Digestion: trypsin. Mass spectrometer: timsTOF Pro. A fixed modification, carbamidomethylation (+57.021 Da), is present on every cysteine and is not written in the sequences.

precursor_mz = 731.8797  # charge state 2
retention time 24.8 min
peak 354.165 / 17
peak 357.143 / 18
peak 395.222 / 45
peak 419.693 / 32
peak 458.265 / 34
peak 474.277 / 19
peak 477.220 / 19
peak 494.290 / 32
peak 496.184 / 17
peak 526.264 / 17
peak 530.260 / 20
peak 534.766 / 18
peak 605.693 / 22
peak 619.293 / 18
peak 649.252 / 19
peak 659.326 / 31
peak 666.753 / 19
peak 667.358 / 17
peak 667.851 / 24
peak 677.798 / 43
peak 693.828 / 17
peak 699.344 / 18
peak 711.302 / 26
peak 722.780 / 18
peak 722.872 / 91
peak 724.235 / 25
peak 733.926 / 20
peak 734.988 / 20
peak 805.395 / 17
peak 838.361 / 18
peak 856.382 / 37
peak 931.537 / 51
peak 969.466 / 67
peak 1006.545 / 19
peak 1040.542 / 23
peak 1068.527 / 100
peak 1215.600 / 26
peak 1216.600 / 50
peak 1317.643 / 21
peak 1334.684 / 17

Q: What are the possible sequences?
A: EGNRPTNSIVFTK
Estimated probability: 0.99

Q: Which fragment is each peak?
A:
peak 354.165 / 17 ?
peak 357.143 / 18 ?
peak 395.222 / 45 y3
peak 419.693 / 32 b8-H2O^2
peak 458.265 / 34 ?
peak 474.277 / 19 ?
peak 477.220 / 19 ?
peak 494.290 / 32 y4
peak 496.184 / 17 ?
peak 526.264 / 17 b10-NH3^2
peak 530.260 / 20 ?
peak 534.766 / 18 b10^2
peak 605.693 / 22 ?
peak 619.293 / 18 ?
peak 649.252 / 19 ?
peak 659.326 / 31 ?
peak 666.753 / 19 ?
peak 667.358 / 17 y12^2
peak 667.851 / 24 ?
peak 677.798 / 43 ?
peak 693.828 / 17 ?
peak 699.344 / 18 ?
peak 711.302 / 26 ?
peak 722.780 / 18 ?
peak 722.872 / 91 precursor-H2O^2
peak 724.235 / 25 ?
peak 733.926 / 20 ?
peak 734.988 / 20 ?
peak 805.395 / 17 ?
peak 838.361 / 18 b8-H2O
peak 856.382 / 37 b8
peak 931.537 / 51 ?
peak 969.466 / 67 b9
peak 1006.545 / 19 y9
peak 1040.542 / 23 a10
peak 1068.527 / 100 b10
peak 1215.600 / 26 b11
peak 1216.600 / 50 ?
peak 1317.643 / 21 ?
peak 1334.684 / 17 ?

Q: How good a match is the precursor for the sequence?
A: Referenced to the computed m/z of 731.8861, the error is -8.7 ppm.

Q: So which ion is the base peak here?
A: m/z 1068.527, ion b10, the first 10 residues (EGNRPTNSIV), charge 1+.